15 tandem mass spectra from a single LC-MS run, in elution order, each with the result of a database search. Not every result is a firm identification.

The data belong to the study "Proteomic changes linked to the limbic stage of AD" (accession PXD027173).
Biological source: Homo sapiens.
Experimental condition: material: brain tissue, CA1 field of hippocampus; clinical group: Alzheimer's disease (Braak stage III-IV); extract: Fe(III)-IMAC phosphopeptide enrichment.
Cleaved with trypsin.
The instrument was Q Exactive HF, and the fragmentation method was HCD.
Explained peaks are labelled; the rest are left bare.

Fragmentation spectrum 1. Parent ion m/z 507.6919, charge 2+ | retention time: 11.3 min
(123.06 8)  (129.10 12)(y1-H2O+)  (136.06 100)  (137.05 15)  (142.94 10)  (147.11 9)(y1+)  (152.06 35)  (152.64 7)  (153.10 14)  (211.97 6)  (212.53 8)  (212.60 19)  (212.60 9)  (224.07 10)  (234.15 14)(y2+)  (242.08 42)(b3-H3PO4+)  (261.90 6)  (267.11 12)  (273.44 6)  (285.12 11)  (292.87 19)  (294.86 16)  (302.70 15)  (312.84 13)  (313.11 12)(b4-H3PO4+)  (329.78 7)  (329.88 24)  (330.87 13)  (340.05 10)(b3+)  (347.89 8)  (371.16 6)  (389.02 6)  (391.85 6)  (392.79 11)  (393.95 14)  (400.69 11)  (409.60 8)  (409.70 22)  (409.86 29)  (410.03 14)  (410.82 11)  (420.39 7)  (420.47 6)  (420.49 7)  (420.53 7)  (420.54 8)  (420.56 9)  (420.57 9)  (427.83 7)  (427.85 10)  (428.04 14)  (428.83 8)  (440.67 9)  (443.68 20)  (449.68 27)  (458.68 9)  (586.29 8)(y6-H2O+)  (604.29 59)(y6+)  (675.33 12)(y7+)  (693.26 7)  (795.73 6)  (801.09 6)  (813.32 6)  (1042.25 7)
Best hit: S[Phospho]DGAPASDSK, probability 0.75

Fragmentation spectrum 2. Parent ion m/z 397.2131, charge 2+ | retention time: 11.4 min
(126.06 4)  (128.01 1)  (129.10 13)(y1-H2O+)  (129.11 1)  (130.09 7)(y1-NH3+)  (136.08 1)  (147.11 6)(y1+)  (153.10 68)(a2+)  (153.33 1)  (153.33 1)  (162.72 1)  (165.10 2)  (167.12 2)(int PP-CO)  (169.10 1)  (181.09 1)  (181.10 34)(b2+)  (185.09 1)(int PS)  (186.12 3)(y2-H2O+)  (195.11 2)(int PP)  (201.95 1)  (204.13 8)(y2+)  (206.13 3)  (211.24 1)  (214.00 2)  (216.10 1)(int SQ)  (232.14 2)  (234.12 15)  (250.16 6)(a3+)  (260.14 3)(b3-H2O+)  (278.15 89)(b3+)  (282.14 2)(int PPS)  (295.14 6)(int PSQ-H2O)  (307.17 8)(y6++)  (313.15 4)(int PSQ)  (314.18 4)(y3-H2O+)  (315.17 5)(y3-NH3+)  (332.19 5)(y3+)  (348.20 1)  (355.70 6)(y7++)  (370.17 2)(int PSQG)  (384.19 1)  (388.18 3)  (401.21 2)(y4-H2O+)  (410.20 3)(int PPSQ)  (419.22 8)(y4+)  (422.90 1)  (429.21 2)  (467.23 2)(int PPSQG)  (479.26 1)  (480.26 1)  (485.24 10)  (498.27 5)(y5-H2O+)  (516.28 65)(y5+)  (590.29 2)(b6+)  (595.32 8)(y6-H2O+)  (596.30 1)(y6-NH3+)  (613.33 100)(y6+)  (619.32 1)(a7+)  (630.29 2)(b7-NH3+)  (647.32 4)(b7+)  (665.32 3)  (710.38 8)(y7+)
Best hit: T[Dehydrated]PPPSQGK, probability 0.90
Modifications: dehydration on T1; Intensity explained: 89%; Bond coverage: 7 of 7; Protein match: Myelin basic protein (MBP, P02686)

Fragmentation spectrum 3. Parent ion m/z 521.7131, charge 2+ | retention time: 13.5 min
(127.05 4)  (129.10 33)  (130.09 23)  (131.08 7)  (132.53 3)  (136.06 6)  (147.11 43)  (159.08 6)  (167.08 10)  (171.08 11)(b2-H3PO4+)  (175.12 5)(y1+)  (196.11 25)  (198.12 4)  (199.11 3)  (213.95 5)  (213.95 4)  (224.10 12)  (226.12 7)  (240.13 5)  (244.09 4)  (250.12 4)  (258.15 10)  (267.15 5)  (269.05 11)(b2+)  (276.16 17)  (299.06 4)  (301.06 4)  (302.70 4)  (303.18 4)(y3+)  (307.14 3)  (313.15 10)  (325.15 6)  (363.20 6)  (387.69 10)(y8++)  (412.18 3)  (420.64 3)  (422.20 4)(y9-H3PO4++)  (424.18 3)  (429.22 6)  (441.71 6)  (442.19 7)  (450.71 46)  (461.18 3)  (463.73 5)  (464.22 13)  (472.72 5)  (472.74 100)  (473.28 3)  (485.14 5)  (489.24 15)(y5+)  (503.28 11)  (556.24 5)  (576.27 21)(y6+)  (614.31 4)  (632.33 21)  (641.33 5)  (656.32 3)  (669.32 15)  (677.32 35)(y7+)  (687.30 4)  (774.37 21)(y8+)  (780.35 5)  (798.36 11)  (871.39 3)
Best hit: TS[Phospho]PTSGEGAR, probability 0.95
Modifications: phosphorylation on S2; Intensity explained: 19%; Bond coverage: 6 of 9; Protein match: C-Jun-amino-terminal kinase-interacting protein 3 (MAPK8IP3, Q9UPT6)

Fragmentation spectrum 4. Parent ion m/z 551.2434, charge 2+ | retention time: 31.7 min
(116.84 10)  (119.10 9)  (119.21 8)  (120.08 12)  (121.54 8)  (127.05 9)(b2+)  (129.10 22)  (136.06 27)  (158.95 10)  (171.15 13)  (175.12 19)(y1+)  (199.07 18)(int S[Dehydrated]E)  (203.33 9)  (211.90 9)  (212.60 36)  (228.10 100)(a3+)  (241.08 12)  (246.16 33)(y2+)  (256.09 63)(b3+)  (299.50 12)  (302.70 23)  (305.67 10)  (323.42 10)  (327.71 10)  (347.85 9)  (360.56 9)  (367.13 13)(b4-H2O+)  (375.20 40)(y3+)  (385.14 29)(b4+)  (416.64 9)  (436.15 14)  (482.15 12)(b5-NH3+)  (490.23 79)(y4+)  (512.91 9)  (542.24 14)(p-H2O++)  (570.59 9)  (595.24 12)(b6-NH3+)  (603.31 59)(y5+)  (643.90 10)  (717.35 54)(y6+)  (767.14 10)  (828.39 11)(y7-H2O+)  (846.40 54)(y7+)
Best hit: GS[Dehydrated]EENLDEAR, probability 0.85
Modifications: dehydration on S2; Intensity explained: 65%; Bond coverage: 8 of 9; Protein match: Alpha-adducin (ADD1, P35611)

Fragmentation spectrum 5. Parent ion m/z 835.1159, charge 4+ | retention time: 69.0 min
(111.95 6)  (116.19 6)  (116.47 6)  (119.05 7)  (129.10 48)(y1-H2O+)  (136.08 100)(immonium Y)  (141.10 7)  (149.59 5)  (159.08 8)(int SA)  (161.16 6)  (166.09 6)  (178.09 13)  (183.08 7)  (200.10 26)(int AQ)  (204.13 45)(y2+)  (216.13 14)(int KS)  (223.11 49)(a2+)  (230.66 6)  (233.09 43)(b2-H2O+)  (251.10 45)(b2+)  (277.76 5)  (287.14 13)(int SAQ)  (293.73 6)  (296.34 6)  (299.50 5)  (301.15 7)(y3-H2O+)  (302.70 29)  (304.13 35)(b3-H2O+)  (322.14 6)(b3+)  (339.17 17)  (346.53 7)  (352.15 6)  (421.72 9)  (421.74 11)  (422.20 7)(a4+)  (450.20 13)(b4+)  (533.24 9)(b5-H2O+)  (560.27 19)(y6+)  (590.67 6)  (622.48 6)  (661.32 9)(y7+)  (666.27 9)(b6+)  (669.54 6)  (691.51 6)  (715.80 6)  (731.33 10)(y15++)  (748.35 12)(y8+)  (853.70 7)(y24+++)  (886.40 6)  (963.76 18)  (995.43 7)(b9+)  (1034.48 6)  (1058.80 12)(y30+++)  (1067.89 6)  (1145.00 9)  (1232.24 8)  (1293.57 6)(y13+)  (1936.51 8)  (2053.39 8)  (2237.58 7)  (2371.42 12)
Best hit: YSAQTDITDDS[Phospho]LDRKSPASSFSHSTPSGN[Deamidated]GK, probability 0.90
Modifications: phosphorylation on S11 and deamidation on N29; Intensity explained: 66%; Bond coverage: 13 of 30; Protein match: Microtubule-associated protein 1A (MAP1A, P78559)

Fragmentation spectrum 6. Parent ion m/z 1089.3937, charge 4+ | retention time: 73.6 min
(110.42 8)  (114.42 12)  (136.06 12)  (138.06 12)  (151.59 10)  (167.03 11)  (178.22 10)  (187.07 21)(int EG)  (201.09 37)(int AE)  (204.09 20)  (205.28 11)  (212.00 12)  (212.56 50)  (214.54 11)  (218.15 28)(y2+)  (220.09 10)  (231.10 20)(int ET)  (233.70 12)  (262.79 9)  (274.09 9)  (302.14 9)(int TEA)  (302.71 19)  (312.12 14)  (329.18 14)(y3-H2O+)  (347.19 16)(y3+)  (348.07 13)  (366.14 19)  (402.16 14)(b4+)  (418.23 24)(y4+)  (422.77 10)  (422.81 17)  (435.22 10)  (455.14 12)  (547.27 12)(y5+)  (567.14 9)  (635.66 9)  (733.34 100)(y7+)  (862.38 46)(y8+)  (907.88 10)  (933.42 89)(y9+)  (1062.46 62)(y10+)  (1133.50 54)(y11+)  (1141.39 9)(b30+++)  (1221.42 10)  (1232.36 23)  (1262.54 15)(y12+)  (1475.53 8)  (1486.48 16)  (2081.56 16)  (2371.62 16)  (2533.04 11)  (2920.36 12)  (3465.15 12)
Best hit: SDQAEEGGS[Phospho]EKEGS[Phospho]S[Phospho]EKEEGEQEEGETEAEAEGEEAEAK, probability 0.50

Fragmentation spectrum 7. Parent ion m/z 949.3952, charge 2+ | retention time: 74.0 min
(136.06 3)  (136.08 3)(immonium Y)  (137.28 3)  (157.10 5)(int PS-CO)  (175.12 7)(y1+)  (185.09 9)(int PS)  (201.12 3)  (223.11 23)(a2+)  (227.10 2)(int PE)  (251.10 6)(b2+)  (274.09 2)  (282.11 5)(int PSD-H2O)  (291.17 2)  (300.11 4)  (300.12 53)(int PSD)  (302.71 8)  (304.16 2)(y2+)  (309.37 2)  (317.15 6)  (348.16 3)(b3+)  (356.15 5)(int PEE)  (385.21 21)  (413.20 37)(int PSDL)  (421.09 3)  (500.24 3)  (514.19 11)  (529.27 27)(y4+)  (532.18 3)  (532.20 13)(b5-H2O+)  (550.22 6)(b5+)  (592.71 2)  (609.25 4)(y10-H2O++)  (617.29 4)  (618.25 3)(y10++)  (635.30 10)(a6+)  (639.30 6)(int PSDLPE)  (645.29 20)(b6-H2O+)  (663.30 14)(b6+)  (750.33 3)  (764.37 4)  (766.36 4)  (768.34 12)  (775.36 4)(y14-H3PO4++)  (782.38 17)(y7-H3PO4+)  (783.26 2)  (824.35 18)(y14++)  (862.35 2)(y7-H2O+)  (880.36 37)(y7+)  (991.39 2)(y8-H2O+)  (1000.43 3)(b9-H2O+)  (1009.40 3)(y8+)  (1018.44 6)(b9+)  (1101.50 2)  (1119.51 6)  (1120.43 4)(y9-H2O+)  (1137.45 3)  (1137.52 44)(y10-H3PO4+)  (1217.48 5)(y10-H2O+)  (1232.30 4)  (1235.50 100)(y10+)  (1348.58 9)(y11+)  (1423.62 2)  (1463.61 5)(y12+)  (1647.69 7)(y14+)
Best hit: SYPSDLPEEPSS[Phospho]PQER, probability 0.80; or SYPSDLPEEPS[Phospho]SPQER, probability 0.15
The fragments leave the site open.
Protein match: Microtubule-associated protein 2 (MAP2, P11137)

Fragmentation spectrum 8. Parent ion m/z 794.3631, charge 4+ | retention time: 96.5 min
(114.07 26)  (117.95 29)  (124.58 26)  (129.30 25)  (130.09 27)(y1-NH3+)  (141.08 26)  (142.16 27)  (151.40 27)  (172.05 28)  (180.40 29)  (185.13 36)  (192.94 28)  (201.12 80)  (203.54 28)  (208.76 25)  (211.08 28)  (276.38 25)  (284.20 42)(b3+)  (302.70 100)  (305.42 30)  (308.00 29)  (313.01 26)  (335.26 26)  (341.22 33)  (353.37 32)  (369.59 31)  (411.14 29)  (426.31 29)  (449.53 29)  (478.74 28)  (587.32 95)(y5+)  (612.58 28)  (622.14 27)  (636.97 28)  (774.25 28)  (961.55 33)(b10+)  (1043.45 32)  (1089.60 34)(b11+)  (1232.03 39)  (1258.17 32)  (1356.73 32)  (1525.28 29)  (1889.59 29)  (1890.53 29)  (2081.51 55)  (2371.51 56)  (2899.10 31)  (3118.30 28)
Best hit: LGLAVIHGEAQC[Carbamidomethyl]TELDMDDGRHS[Phospho]PPM[Oxidation]VK at M+2, probability 0.45; or LGLAVIHGEAQC[Carbamidomethyl]T[Phospho]ELDMDDGRHSPPM[Oxidation]VK at M+2, probability 0.15
The fragments leave the site open.

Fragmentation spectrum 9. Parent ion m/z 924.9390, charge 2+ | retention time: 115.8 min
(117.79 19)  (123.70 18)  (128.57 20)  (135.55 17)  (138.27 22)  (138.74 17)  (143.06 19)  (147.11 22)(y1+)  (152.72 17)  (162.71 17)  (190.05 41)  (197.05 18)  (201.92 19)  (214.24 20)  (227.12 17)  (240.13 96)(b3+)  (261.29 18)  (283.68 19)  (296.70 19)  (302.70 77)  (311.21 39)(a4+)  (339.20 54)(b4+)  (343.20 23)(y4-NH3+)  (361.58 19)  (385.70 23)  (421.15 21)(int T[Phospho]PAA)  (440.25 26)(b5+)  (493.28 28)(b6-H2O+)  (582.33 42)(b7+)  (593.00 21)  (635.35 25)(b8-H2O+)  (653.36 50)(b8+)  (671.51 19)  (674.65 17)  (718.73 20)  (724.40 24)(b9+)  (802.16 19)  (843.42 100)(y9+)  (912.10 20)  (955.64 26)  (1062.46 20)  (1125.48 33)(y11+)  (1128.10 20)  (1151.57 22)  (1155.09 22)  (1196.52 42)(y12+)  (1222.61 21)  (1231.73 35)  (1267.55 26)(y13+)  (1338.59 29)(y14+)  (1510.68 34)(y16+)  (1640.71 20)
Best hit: PAAVTAAAATT[Phospho]PAAEDAAAK, probability 0.80; or PAAVTAAAAT[Phospho]TPAAEDAAAK, probability 0.10
The fragments leave the site open.
Protein match: Neuromodulin (GAP43, P17677)

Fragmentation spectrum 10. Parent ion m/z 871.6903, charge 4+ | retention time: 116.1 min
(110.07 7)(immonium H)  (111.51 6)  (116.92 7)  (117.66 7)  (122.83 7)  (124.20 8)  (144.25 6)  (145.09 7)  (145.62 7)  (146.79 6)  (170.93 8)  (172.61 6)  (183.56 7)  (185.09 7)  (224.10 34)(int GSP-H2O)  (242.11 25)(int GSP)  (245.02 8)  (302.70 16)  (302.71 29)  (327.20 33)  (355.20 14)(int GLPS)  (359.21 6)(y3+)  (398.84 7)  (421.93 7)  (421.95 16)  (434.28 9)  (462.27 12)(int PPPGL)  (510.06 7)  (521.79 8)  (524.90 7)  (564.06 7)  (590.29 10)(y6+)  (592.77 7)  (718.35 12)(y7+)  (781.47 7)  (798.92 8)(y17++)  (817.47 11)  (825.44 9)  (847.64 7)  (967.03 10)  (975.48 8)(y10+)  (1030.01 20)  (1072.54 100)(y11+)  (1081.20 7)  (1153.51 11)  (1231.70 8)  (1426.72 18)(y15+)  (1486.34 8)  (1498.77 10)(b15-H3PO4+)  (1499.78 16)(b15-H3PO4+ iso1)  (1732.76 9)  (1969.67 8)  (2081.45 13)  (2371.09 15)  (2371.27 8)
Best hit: RLN[Deamidated]NLS[Phospho]PAPHLASGSPPPGLPSGLPSGLQSGSPSR, probability 0.30; or RLNN[Deamidated]LS[Phospho]PAPHLASGSPPPGLPSGLPSGLQSGSPSR, probability 0.30

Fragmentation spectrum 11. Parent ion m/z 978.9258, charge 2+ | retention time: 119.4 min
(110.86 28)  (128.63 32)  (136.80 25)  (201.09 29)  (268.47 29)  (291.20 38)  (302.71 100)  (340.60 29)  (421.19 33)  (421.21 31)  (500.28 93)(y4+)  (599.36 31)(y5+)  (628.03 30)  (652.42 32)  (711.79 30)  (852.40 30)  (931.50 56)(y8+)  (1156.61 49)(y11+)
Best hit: TSGWDSS[Phospho]PGAGFQVPEVR, probability 0.40; or TSGWDS[Phospho]SPGAGFQVPEVR, probability 0.10
The fragments leave the site open.

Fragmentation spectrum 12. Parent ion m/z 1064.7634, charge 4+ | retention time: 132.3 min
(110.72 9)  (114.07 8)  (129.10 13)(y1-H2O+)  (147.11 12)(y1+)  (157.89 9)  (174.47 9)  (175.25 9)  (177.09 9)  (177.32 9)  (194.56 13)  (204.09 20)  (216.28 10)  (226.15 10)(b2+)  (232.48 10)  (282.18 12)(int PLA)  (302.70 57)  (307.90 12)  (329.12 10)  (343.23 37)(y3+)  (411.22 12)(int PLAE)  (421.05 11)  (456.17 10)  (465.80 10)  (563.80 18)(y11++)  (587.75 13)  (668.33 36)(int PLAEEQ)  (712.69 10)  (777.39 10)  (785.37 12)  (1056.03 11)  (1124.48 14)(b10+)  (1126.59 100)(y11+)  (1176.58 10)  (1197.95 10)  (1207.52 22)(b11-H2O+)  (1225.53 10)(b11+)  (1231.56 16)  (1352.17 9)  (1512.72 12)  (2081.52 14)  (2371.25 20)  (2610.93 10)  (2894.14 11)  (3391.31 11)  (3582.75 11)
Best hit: KPS[Phospho]LC[Carbamidomethyl]QATSATPTEGPGDLLVEQPLAEEQPPC[Carbamidomethyl]GTSLAPVK at M+2, probability 0.35; or KPSLC[Carbamidomethyl]QAT[Phospho]SATPTEGPGDLLVEQPLAEEQPPC[Carbamidomethyl]GTSLAPVK at M+2, probability 0.10; or KPSLC[Carbamidomethyl]QATS[Phospho]ATPTEGPGDLLVEQPLAEEQPPC[Carbamidomethyl]GTSLAPVK at M+2, probability 0.10
The fragments leave the site open.

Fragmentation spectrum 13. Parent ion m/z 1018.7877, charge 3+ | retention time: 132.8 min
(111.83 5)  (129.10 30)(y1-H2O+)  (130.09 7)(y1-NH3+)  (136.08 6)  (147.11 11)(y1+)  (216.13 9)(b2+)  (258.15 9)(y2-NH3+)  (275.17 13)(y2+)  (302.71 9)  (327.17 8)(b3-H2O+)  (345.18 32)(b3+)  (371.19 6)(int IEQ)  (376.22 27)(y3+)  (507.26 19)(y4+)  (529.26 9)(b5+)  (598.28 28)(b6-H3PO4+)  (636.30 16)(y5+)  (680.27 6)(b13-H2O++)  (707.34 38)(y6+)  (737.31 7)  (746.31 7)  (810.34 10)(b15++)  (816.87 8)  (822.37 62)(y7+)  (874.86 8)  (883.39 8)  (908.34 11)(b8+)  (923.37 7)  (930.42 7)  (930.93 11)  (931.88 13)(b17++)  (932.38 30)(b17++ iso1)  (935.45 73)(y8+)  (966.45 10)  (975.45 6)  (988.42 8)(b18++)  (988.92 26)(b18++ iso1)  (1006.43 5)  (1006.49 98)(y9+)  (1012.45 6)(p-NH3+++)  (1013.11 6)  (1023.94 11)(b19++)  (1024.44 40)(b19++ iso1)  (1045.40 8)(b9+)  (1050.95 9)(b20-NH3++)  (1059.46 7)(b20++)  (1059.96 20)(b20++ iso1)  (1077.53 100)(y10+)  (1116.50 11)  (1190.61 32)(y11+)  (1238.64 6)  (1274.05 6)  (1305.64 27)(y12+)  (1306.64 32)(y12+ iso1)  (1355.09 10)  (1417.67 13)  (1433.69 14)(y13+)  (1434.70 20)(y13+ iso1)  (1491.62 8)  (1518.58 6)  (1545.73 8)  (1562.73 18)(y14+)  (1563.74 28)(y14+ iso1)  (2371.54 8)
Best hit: KSEPSS[Phospho]PDHGSSTIEQDLAALDAEMTQK at M+2, probability 0.95
Modifications: phosphorylation on S6; Intensity explained: 84%; Bond coverage: 19 of 27; Protein match: 1-phosphatidylinositol 4,5-bisphosphate phosphodiesterase beta-1 (PLCB1, Q9NQ66)

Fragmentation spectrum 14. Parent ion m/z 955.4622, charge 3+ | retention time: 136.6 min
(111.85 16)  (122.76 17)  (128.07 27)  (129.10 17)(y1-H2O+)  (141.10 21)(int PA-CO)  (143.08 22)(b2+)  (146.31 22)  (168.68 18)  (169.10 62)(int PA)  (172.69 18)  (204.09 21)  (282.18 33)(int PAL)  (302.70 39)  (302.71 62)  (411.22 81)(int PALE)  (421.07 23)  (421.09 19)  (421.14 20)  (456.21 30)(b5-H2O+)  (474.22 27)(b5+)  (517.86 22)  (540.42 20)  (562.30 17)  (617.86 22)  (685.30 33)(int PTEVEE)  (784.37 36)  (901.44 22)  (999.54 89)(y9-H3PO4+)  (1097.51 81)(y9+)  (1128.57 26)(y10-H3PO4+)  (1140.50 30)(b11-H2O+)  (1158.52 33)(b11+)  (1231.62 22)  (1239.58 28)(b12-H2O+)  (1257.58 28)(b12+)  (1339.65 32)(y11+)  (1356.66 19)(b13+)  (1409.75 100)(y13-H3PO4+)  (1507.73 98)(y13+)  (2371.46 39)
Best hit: AATTEPTEVEEVVPALEPTETLLS[Phospho]EK at M+1, probability 0.55; or AATTEPTEVEEVVPALEPTET[Phospho]LLSEK at M+1, probability 0.30
The fragments leave the site open.
Protein match: Bcl-2-like protein 13 (BCL2L13, Q9BXK5)

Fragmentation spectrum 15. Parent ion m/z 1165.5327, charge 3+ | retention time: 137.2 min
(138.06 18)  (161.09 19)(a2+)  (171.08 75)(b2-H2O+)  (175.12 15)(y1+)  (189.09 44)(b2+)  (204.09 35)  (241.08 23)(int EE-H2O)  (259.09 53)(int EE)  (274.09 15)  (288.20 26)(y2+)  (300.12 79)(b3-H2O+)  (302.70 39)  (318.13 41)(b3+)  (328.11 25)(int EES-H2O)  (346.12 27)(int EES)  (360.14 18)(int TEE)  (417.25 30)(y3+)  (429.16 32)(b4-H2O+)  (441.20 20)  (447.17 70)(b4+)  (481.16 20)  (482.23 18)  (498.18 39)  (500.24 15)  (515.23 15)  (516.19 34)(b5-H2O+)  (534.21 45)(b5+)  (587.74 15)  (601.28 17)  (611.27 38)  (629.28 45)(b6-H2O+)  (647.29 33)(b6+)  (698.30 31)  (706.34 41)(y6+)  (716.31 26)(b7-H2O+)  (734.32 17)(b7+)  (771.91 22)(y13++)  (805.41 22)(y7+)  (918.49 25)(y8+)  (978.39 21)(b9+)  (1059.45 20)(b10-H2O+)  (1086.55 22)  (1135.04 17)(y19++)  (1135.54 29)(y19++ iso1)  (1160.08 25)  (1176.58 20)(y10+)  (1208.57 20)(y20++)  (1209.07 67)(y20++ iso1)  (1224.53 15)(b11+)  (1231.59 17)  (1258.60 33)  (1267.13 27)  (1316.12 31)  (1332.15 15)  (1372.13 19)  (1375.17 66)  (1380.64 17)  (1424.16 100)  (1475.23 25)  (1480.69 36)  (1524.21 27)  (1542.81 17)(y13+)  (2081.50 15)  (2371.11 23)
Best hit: STEESLSEDVFTESELS[Phospho]PIREELVSSDELR at M+2, probability 0.85; or STEESLSEDVFTES[Phospho]ELSPIREELVSSDELR at M+2, probability 0.10
The fragments leave the site open.
Modifications: phosphorylation on S17; Intensity explained: 57%; Bond coverage: 17 of 29; Protein match: Oxidation resistance protein 1 (OXR1, Q8N573)